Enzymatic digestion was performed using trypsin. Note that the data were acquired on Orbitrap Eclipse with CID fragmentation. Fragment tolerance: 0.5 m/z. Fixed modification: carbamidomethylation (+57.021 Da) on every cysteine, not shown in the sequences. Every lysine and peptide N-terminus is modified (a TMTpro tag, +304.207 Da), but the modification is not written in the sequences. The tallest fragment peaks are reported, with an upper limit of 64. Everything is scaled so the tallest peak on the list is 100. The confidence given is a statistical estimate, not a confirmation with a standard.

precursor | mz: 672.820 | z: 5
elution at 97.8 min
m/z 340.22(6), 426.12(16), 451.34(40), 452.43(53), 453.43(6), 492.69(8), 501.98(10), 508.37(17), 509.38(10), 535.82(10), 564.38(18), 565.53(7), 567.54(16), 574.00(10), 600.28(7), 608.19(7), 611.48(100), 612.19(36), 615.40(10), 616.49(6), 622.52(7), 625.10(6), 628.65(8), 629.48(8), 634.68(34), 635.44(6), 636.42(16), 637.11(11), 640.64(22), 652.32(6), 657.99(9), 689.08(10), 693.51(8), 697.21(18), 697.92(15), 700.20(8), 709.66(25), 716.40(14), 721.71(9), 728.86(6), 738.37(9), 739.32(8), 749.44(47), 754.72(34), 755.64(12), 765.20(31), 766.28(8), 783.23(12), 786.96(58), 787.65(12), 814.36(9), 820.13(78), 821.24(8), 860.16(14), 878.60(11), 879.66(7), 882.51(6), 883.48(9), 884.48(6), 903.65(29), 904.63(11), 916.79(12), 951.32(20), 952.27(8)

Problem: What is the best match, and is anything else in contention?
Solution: IKPSTLQVENISIGGVLVPLELK
Confidence: 0.99

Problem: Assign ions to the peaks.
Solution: 426.12 b2^2; 451.34 y1; 452.43 y5^2; 501.98 y6^2; 564.38 y2; 565.53 y2 iso1; 608.19 y8^2; 625.10 b6^2; 689.08 b7^2; 693.51 y3; 721.71 y11^2; 765.20 y12^2; 860.16 b10^2; 878.60 y14^2; 903.65 y5; 904.63 y5 iso1; 916.79 b11^2